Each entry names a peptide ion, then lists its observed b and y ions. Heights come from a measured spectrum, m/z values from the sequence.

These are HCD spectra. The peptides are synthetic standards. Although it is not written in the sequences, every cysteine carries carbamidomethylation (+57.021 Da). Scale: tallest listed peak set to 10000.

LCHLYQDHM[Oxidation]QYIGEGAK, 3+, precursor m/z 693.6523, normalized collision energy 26
(147.113 | 1522) y1,
(218.150 | 326) y2,
(274.122 | 3806) b2,
(275.171 | 1957) y3,
(404.214 | 217) y4,
(411.181 | 4023) b3,
(461.235 | 1740) y5,
(506.742 | 543) y9²⁺,
(524.265 | 1848) b4,
(534.240 | 1413) b8²⁺,
(574.320 | 1087) y6,
(575.271 | 2718) y10²⁺,
(607.758 | 1196) b9²⁺,
(632.785 | 870) y11²⁺,
(671.787 | 979) b10²⁺,
(687.328 | 761) b5,
(696.814 | 979) y12²⁺,
(737.383 | 1413) y7,
(753.319 | 1196) b11²⁺,
(778.346 | 5977) y13²⁺,
(809.861 | 652) b12²⁺,
(815.387 | 543) b6,
(834.888 | 5109) y14²⁺,
(838.371 | 326) b13²⁺,
(865.441 | 1522) y8,
(902.893 | 543) b14²⁺,
(903.417 | 10000) y15²⁺,
(930.414 | 1304) b7,
(931.403 | 1196) b15²⁺,
(966.922 | 652) b16²⁺,
(983.433 | 652) y16²⁺,
(1012.477 | 1087) y9,
(1067.473 | 326) b8,
(1149.536 | 326) y10,
(1264.563 | 217) y11,
(1555.685 | 109) y13

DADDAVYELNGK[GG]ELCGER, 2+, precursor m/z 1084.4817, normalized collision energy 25
(175.119 | 1100) y1,
(187.071 | 500) b2,
(302.098 | 1600) b3,
(304.162 | 400) y2,
(361.183 | 2600) y3,
(417.125 | 2000) b4,
(488.162 | 10000) b5,
(521.214 | 2800) y4,
(587.231 | 8501) b6,
(634.298 | 2500) y5,
(645.317 | 300) y10²⁺,
(709.838 | 300) y11²⁺,
(750.294 | 2700) b7,
(763.340 | 3201) y6,
(791.370 | 1700) y12²⁺,
(840.904 | 1200) y13²⁺,
(876.423 | 600) y14²⁺,
(879.337 | 3899) b8,
(933.936 | 600) y15²⁺,
(991.450 | 500) y16²⁺,
(992.421 | 3201) b9,
(1005.478 | 1500) y7,
(1026.968 | 600) y17²⁺,
(1062.500 | 7002) y8,
(1106.464 | 300) b10,
(1176.543 | 4600) y9,
(1289.627 | 3301) y10,
(1418.669 | 3201) y11,
(1581.733 | 4500) y12,
(1680.801 | 500) y13

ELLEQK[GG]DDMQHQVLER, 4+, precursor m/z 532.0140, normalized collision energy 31
(175.119 | 1801) y1,
(243.134 | 4399) b2,
(304.162 | 900) y2,
(391.219 | 3000) y6²⁺,
(417.246 | 2400) y3,
(455.249 | 600) y7²⁺,
(504.912 | 1899) y11³⁺,
(520.769 | 3301) y8²⁺,
(547.599 | 1100) y12³⁺,
(570.270 | 300) b13³⁺,
(578.282 | 4700) y9²⁺,
(590.613 | 1600) y13³⁺,
(613.319 | 400) b5,
(628.307 | 3601) y14³⁺,
(635.796 | 10000) y10²⁺,
(644.373 | 4399) y5,
(756.865 | 2700) y11²⁺,
(781.432 | 3000) y6,
(820.894 | 1000) y12²⁺,
(885.415 | 900) y13²⁺,
(909.490 | 300) y7

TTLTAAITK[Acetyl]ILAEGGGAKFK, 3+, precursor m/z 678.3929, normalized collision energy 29
(147.113 | 700) y1,
(203.103 | 5601) b2,
(294.181 | 1000) y2,
(316.187 | 500) b3,
(417.234 | 700) b4,
(422.276 | 300) y3,
(432.732 | 200) y9²⁺,
(489.274 | 500) y10²⁺,
(545.816 | 200) y11²⁺,
(607.356 | 800) y6,
(630.869 | 200) y12²⁺,
(664.378 | 2800) y7,
(672.393 | 1000) b7,
(681.393 | 2100) y13²⁺,
(737.935 | 2300) y14²⁺,
(773.440 | 4800) b8,
(793.420 | 2600) y8,
(808.972 | 5498) y16²⁺,
(859.496 | 10000) y17²⁺,
(864.457 | 5200) y9,
(916.038 | 9102) y18²⁺,
(966.562 | 600) y19²⁺,
(977.541 | 4399) y10,
(1090.625 | 2200) y11,
(1260.731 | 1100) y12,
(1361.779 | 1500) y13,
(1474.863 | 300) y14

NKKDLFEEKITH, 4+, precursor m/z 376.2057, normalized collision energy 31
(129.066 | 300) y2²⁺,
(156.077 | 10000) y1,
(185.608 | 500) y3²⁺,
(243.145 | 500) b2,
(243.637 | 1700) b4²⁺,
(249.655 | 1100) y4²⁺,
(257.124 | 7002) y2,
(301.824 | 300) y7³⁺,
(314.177 | 1000) y5²⁺,
(370.208 | 6001) y3,
(373.713 | 300) b6²⁺,
(378.698 | 1000) y6²⁺,
(420.559 | 400) y10³⁺,
(438.235 | 300) b7²⁺,
(452.232 | 5898) y7²⁺,
(463.258 | 2200) y11³⁺,
(486.267 | 1000) b4,
(498.303 | 1801) y4,
(508.774 | 1100) y8²⁺,
(566.288 | 1000) y9²⁺,
(599.351 | 300) b5,
(627.346 | 2200) y5,
(630.335 | 800) y10²⁺,
(746.420 | 200) b6,
(756.389 | 1801) y6,
(875.462 | 200) b7,
(903.457 | 500) y7

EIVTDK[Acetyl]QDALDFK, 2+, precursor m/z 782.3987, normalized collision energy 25
(147.113 | 900) y1,
(243.134 | 6201) b2,
(294.181 | 2700) y2,
(342.202 | 2100) b3,
(409.208 | 2900) y3,
(443.250 | 700) b4,
(503.764 | 700) y8²⁺,
(522.292 | 1200) y4,
(558.277 | 300) b5,
(561.277 | 800) y9²⁺,
(593.329 | 1300) y5,
(611.801 | 4600) y10²⁺,
(661.335 | 6802) y11²⁺,
(708.356 | 2300) y6,
(717.877 | 200) y12²⁺,
(728.383 | 500) b6,
(836.415 | 2800) y7,
(856.441 | 300) b7,
(971.468 | 200) b8,
(1006.520 | 2700) y8,
(1042.505 | 400) b9,
(1121.547 | 4399) y9,
(1155.589 | 300) b10,
(1222.595 | 10000) y10,
(1270.616 | 400) b11,
(1321.663 | 3501) y11,
(1417.685 | 100) b12

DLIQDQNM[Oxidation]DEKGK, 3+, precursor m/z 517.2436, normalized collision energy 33
(147.113 | 1200) y1,
(204.134 | 5068) y2,
(229.118 | 10000) b2,
(332.229 | 2534) y3,
(342.202 | 800) b3,
(362.171 | 267) y6²⁺,
(419.192 | 533) y7²⁺,
(461.272 | 2534) y4,
(483.221 | 1600) y8²⁺,
(540.735 | 4534) y9²⁺,
(576.299 | 2134) y5,
(604.764 | 5469) y10²⁺,
(661.306 | 7734) y11²⁺,
(723.334 | 1200) y6,
(837.377 | 2800) y7,
(965.436 | 933) y8,
(1080.463 | 4666) y9,
(1208.521 | 133) y10

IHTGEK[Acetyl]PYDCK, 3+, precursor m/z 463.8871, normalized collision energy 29
(147.113 | 500) y1,
(251.150 | 4299) b2,
(307.143 | 4299) y2,
(341.647 | 3301) y5²⁺,
(352.198 | 1400) b3,
(354.687 | 900) b6²⁺,
(409.219 | 400) b4,
(422.170 | 2700) y3,
(426.700 | 200) y6²⁺,
(538.262 | 2200) b5,
(585.234 | 2700) y4,
(682.286 | 10000) y5,
(708.367 | 1600) b6